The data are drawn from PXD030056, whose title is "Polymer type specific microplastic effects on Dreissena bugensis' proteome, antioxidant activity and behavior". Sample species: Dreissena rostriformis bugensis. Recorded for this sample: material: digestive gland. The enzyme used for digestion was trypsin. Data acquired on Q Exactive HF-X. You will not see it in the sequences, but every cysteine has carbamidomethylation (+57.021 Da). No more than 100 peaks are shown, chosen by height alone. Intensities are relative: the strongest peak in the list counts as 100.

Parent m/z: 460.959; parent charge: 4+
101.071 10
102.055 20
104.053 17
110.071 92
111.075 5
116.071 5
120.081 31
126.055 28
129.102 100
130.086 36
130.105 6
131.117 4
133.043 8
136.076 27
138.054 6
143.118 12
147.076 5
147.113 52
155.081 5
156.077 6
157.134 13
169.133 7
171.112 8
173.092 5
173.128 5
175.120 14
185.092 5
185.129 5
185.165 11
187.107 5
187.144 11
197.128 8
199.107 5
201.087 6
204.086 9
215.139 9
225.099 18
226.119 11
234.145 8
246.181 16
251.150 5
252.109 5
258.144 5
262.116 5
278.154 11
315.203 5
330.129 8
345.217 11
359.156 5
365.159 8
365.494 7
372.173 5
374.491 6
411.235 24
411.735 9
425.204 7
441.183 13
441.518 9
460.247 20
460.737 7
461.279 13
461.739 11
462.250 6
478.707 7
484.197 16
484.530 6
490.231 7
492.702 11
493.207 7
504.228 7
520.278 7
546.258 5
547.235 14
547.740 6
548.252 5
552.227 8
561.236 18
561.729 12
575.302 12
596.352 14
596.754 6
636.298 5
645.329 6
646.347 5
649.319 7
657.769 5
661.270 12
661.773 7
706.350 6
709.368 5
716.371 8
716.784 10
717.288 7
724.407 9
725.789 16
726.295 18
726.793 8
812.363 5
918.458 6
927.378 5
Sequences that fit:
  HSSEEEREHAEELMK | 0.99
Molecular formula: C74H117N23O30S | Monoisotopic mass: 1839.8057 Da | Explained intensity: 48% | Bonds covered: 9 of 14 | Precursor neutral mass: 1839.807 Da
Annotated peaks: imm(E) 102.055 | imm(M) 104.053 | imm(H) 110.071 | imm(H) isotope 111.075 | y1-H2O 129.102 | y1-NH3 130.086 | y1-H2O isotope 130.105 | y1 147.113 | b2 225.099 | y2 278.154 | int. AEE 330.129 | int. EEL 372.173 | b9^3+ 374.491 | b11^3+ 441.183 | b11^3+ isotope 441.518 | b12^3+ 484.197 | b12^3+ isotope 484.530 | b8^2+ 492.702 | b8^2+ isotope 493.207 | y4 520.278 | b9-H2O^2+ 552.227 | b9^2+ 561.236 | b10^2+ 596.754 | y10^2+ 636.298 | y5 649.319 | b11^2+ 661.270 | b11^2+ isotope 661.773 | b12-H2O^2+ 716.784 | b12-H2O^2+ isotope 717.288 | b12^2+ 725.789 | b12^2+ isotope 726.295 | b12^2+ 2nd isotope 726.793